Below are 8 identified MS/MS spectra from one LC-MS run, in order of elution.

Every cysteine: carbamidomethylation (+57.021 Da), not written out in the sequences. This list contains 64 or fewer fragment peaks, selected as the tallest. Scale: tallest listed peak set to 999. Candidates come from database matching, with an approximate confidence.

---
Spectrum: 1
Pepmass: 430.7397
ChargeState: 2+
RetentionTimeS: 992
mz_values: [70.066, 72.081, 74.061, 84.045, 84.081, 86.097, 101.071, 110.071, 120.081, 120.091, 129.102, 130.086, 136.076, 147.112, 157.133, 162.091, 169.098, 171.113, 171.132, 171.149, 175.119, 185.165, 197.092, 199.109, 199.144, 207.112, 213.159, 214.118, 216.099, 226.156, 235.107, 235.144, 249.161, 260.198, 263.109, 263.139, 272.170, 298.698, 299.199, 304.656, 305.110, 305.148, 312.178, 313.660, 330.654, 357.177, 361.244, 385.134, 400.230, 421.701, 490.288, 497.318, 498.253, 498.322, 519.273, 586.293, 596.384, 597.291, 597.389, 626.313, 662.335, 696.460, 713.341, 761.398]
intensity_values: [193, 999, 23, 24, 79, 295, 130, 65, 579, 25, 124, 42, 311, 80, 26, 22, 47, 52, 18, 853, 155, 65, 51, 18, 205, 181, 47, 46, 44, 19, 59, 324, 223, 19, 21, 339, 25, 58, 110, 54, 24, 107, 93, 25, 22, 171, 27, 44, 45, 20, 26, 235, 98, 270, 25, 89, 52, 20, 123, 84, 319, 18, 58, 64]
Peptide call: VVGDETIK [0.99]
Mass error: -0.3 ppm
Bonds covered: 6 of 7
Order not shown by the fragments: G3-D4
Labelled peaks: 72.081 imm. V, 74.061 imm. T, 84.045 imm. E-H2O, 84.081 imm. K-NH3, 86.097 imm. L/I, 129.102 y1-H2O, 130.086 y1-NH3, 147.112 y1, 171.149 a2, 199.144 b2, 260.198 y2, 361.244 y3, 490.288 y4, 662.335 y6, 761.398 y7

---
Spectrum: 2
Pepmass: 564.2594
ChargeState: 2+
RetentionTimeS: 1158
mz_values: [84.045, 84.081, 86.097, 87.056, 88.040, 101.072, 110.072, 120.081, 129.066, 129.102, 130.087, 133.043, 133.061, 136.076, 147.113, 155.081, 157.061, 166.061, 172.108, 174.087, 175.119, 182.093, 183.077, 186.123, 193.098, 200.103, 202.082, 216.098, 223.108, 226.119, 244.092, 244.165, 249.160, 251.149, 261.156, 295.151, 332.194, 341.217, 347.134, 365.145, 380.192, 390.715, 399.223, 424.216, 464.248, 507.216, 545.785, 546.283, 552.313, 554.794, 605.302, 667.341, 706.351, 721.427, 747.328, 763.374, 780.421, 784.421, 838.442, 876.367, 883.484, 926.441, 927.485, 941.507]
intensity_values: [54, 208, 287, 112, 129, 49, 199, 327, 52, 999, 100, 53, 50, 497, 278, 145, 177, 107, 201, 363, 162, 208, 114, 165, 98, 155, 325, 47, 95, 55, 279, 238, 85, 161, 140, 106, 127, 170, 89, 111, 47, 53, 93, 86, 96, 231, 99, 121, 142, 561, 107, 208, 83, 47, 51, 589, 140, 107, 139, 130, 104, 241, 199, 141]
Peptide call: NSYGTSWGQK [0.99]
Mass error: -0.1 ppm
Bonds covered: 6 of 9
Order not shown by the fragments: N1-S2, S6-W7, G8-Q9
Labelled peaks: 84.045 imm. Q-NH3, 84.081 imm. K-NH3, 87.056 a1, 101.072 imm. Q, 129.102 y1-H2O, 130.087 y1-NH3, 136.076 imm. Y, 147.113 y1, 174.087 a2, 202.082 b2, 332.194 y3, 347.134 b3-H2O, 365.145 b3, 605.302 y5, 706.351 y6, 763.374 y7, 926.441 y8

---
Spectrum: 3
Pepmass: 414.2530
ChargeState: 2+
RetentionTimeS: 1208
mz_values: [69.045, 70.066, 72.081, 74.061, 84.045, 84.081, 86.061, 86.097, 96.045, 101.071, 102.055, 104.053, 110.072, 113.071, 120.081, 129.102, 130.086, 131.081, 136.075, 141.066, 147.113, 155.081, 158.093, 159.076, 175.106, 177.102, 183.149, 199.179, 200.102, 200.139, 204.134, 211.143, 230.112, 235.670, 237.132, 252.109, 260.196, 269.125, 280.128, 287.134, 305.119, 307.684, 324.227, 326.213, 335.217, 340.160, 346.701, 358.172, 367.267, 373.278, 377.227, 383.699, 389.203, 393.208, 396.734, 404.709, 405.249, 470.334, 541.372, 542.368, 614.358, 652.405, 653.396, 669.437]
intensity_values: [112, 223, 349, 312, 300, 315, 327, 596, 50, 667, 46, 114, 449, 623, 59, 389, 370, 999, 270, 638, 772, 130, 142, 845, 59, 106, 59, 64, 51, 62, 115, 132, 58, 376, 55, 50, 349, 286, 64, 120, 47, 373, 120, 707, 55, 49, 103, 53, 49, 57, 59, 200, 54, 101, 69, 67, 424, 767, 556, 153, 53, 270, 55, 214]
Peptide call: GTQAPLLK [0.99]
Mass error: +0.2 ppm
Bonds covered: 6 of 7
Order not shown by the fragments: G1-T2
Labelled peaks: 70.066 imm. P, 74.061 imm. T, 84.045 imm. Q-NH3, 84.081 imm. K-NH3, 86.097 imm. L/I, 101.071 imm. Q, 129.102 y1-H2O, 130.086 y1-NH3, 131.081 a2, 141.066 b2-H2O, 147.113 y1, 159.076 b2, 183.149 internal PL-CO, 200.102 internal QA, 211.143 internal PL, 230.112 internal TQ, 235.670 y4 2+, 260.196 y2, 269.125 b3-H2O, 287.134 b3, 324.227 internal PLL, 335.217 y6 2+, 340.160 b4-H2O, 358.172 b4, 373.278 y3, 377.227 y7-NH3 2+, 405.249 precursor-H2O 2+, 470.334 y4, 541.372 y5, 652.405 y6-NH3

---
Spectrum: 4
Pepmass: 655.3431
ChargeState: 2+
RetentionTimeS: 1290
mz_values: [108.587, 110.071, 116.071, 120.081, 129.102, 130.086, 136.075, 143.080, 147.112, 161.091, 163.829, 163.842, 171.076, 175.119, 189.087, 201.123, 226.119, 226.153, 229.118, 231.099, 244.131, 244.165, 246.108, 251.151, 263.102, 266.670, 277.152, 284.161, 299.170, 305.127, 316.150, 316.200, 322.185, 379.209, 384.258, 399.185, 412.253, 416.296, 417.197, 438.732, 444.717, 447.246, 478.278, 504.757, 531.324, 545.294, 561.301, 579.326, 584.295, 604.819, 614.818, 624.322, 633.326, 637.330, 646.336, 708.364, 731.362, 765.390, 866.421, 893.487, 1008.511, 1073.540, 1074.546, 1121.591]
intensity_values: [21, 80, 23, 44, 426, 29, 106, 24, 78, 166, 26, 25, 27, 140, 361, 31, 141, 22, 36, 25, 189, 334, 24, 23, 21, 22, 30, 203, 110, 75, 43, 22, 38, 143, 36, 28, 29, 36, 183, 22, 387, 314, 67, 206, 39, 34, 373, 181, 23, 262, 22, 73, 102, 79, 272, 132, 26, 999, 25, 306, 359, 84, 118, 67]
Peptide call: TSLDKGETVGFR [0.99]
Mass error: +3.3 ppm
Bonds covered: 11 of 11
Order not shown by the fragments: none
Labelled peaks: 120.081 imm. F, 161.091 a2, 171.076 b2-H2O, 175.119 y1, 189.087 b2, 201.123 internal SL, 229.118 internal LD, 231.099 internal ET, 244.131 internal DK, 284.161 b3-H2O, 316.150 internal SLD, 322.185 y2, 379.209 y3, 399.185 b4-H2O, 417.197 b4, 438.732 y8-NH3 2+, 447.246 y8 2+, 478.278 y4, 504.757 y9 2+, 545.294 b5, 561.301 y10 2+, 579.326 y5, 604.819 y11 2+, 646.336 precursor-H2O 2+, 708.364 y6, 731.362 b7, 765.390 y7, 893.487 y8, 1008.511 y9, 1121.591 y10

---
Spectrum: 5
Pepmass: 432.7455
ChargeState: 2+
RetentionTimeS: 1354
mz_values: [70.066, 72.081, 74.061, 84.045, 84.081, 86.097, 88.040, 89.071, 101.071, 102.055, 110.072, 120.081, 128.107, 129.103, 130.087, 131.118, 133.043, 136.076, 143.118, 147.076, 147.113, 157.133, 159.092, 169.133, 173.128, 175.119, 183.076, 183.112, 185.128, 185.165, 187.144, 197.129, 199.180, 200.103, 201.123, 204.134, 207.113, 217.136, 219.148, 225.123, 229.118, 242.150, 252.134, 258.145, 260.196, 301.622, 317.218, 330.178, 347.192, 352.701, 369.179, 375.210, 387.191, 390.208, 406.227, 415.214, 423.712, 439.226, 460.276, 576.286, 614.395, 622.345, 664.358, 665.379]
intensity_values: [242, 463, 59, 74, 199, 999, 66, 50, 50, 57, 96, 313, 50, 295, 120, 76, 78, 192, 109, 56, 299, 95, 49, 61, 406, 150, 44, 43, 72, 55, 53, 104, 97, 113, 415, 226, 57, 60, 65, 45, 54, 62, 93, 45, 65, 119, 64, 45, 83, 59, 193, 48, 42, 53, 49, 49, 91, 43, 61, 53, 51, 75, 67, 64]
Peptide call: VTGFIAEK [0.95]
Mass error: +1.4 ppm
Bonds covered: 5 of 7
Order not shown by the fragments: V1-T2, A6-E7
Labelled peaks: 72.081 imm. V, 74.061 imm. T, 84.045 imm. E-H2O, 84.081 imm. K-NH3, 86.097 imm. L/I, 102.055 imm. E, 120.081 imm. F, 129.103 y1-H2O, 130.087 y1-NH3, 147.113 y1, 157.133 internal IA-CO, 173.128 a2, 183.112 b2-H2O, 185.128 internal IA, 201.123 b2, 258.145 b3, 347.192 y3, 460.276 y4

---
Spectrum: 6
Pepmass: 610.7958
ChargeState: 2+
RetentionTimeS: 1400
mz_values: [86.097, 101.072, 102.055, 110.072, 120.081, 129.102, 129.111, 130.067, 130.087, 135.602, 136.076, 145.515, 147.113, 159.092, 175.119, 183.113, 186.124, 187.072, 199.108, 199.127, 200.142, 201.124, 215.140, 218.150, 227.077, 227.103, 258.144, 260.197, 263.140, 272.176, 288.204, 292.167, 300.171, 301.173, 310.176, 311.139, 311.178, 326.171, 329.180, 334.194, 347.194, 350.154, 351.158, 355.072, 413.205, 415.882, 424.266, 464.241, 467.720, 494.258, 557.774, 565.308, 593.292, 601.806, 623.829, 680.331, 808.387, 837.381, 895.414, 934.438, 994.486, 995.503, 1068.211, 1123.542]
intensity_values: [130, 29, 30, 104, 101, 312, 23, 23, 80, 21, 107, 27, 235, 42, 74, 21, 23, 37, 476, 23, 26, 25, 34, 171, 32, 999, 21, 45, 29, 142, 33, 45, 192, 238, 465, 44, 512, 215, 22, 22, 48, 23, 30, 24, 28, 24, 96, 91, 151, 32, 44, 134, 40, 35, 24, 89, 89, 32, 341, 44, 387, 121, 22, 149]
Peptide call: PEVSQDAFEAK [0.99]
Mass error: +4.1 ppm
Bonds covered: 10 of 10
Order not shown by the fragments: none
Labelled peaks: 101.072 imm. Q, 102.055 imm. E, 120.081 imm. F, 129.102 y1-H2O, 130.087 y1-NH3, 147.113 y1, 187.072 internal DA, 199.108 a2, 200.142 y2-H2O, 201.124 y2-NH3, 218.150 y2, 227.103 b2, 326.171 b3, 329.180 y3-H2O, 347.194 y3, 413.205 b4, 494.258 y4, 565.308 y5, 680.331 y6, 808.387 y7, 895.414 y8, 994.486 y9, 1123.542 y10

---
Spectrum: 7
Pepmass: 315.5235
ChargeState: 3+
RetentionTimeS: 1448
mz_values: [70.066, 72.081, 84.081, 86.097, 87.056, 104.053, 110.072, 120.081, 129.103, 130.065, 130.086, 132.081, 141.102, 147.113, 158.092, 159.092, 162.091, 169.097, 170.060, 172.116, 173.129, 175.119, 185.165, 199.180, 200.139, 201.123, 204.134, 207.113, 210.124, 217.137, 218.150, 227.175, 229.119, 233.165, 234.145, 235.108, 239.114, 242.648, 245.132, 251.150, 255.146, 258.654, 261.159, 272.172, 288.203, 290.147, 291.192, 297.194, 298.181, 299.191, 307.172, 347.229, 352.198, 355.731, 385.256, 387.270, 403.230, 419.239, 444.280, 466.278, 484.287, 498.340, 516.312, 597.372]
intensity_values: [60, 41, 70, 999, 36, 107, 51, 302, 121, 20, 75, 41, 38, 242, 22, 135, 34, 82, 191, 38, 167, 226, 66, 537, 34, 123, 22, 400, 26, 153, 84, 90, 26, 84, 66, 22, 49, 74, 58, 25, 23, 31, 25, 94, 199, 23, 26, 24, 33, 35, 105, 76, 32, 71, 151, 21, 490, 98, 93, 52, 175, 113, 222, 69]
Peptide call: SFLIHTVK [0.99]
Mass error: -0.5 ppm
Bonds covered: 5 of 7
Order not shown by the fragments: S1-F2, T6-V7
Labelled peaks: 72.081 imm. V, 84.081 imm. K-NH3, 86.097 imm. L/I, 110.072 imm. H, 120.081 imm. F, 129.103 y1-H2O, 130.086 y1-NH3, 147.113 y1, 207.113 a2, 235.108 b2, 242.648 y4 2+, 299.191 y5 2+, 347.229 y3, 352.198 internal IHT, 355.731 y6 2+, 466.278 y4-H2O, 484.287 y4, 597.372 y5

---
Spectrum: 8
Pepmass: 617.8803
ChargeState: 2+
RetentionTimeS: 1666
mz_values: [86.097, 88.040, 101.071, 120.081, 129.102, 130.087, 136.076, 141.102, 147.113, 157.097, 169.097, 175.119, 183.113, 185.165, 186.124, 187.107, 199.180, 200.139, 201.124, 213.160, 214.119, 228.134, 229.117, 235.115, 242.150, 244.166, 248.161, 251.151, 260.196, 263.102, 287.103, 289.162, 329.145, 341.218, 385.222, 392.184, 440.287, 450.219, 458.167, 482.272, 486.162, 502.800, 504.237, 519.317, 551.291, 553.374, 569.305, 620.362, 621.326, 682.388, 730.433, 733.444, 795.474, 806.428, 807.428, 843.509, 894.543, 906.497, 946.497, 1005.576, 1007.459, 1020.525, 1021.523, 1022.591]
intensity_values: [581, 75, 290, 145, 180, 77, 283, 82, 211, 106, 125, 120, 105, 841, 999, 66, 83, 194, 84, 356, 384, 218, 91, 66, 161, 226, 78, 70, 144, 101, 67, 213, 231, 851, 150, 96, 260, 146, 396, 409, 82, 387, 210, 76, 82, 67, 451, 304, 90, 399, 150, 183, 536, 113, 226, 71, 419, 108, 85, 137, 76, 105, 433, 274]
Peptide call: VIQVLISPHTK [0.99]
Mass error: +1.2 ppm
Bonds covered: 9 of 10
Order not shown by the fragments: V1-I2
Labelled peaks: 86.097 imm. L/I, 101.071 imm. Q, 129.102 y1-H2O, 130.087 y1-NH3, 147.113 y1, 183.113 internal IS-H2O, 185.165 a2, 200.139 internal QV-CO, 201.124 internal IS, 213.160 b2, 228.134 internal QV, 242.150 internal IQ, 248.161 y2, 341.218 b3, 385.222 y3, 440.287 b4, 482.272 y4, 502.800 y9-H2O 2+, 551.291 y5-H2O, 553.374 b5, 569.305 y5, 682.388 y6, 795.474 y7, 894.543 y8, 1005.576 y9-NH3, 1022.591 y9
Apparently also in the isolation window: NVDVSVAVSTDK (2+, m/z 617.32): 214.119 b2, 329.145 b3, 450.219 y4, 806.428 y8, 1020.525 y10

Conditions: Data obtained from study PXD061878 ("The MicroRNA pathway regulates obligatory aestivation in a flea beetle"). Sample species: Psylliodes chrysocephalus. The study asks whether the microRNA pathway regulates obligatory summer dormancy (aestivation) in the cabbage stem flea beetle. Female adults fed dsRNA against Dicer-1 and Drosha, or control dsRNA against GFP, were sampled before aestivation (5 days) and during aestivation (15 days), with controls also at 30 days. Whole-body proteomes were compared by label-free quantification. Experimental condition: material: whole body, adult females (pool of 4). Cleaved with trypsin. The measurements used Q Exactive as the mass spectrometer and HCD for fragmentation.